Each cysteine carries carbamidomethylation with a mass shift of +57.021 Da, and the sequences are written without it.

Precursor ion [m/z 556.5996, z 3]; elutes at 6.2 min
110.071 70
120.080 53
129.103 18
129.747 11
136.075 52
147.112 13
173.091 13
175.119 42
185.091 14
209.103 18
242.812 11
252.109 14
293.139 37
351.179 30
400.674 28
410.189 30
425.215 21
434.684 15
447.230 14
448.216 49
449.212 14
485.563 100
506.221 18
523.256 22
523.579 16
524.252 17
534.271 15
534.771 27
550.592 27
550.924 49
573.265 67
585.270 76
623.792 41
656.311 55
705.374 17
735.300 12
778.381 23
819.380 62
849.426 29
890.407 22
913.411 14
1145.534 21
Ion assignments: [(175.119, "y1 +R"), (448.216, "y4 +SAD"), (585.270, "y5 +H"), (293.139, "y5^2"), (656.311, "y6 +A"), (819.380, "y7 +Y"), (410.189, "y7^2"), (890.407, "y8 +A"), (1145.534, "y11 +PSA"), (573.265, "y11^2"), (623.792, "y12^2 +T"), (485.563, "y14^3 +HA"), (523.579, "y15^3 +N"), (351.179, "b3 +VNH"), (523.256, "b5 +AT"), (778.381, "b8 +PSA"), (849.426, "b9 +A"), (425.215, "b9^2"), (550.592, "p-H2O^3"), (550.924, "p-NH3^3"), (173.091, "int(AT)"), (185.091, "int(PS)"), (209.103, "int(HA)"), (252.109, "int(NH)"), (110.071, "H immonium"), (136.075, "Y immonium")]
Candidate peptides:
- VNHATPSAAYAHSADR (prob. 0.99)
Modifications: none
Chemical formula: C70H106N24O24
Matched intensity: 77%
Bond coverage: 11 of 15
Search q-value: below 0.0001
Species: Homo sapiens
Precursor neutral mass: 1666.777 Da
Residues the ladder does not order: P6-A8, S13-D15

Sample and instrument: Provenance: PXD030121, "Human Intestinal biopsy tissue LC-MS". Sample from Homo sapiens. The proteins had been digested by trypsin. Note that the data were acquired on Orbitrap Exploris 480 with HCD fragmentation.